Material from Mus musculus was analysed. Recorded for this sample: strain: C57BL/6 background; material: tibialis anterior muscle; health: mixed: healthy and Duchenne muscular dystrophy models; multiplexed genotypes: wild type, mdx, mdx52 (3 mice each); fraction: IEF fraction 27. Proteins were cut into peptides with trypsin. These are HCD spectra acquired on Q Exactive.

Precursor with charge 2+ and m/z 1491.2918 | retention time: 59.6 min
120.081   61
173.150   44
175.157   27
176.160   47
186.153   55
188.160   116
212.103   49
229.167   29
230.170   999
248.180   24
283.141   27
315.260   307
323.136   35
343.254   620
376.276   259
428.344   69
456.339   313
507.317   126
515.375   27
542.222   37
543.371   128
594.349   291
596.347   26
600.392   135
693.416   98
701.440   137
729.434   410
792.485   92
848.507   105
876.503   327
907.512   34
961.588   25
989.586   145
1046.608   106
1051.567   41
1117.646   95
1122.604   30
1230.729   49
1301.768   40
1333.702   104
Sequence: (+229.16)-LISGEFIGALAMSEPNAGSDVVSMK(+229.16)
Estimated confidence: near certain, 99%
Mods: a TMT 6/10/11-plex tag on the N-terminus and a TMT 6/10/11-plex tag on K25; Elemental formula: C125[13C]8H219N29[15N]2O41S2; Calculated mass: 2980.5655 Da; Mass error: +1.2 ppm; Bond coverage: 20 of 24; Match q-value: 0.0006; Protein match: Isovaleryl-CoA dehydrogenase, mitochondrial (Ivd, Q9JHI5); Species: Mus musculus; Observed mass: 2980.569 Da; Residues whose order the peaks leave open: M12-E14, P15-N16, G18-S19
Fragment annotation:
imm(F): 120.08
PN internal: 212.10
intact tag: 230.17
PNA internal: 283.14
a1: 315.26
b1: 343.25
y1: 376.28
a2: 428.34
b2: 456.34
y2: 507.32
a3: 515.38
PNAGSD internal: 542.22
b3: 543.37
y3: 594.35
b4: 600.39
y4: 693.42
a5: 701.44
b5: 729.43
y5: 792.49
a6: 848.51
b6: 876.50
y6: 907.51
a7: 961.59
b7: 989.59
b8: 1046.61
y8: 1051.57
b9: 1117.65
y9: 1122.60
b10: 1230.73
b11: 1301.77
y11: 1333.70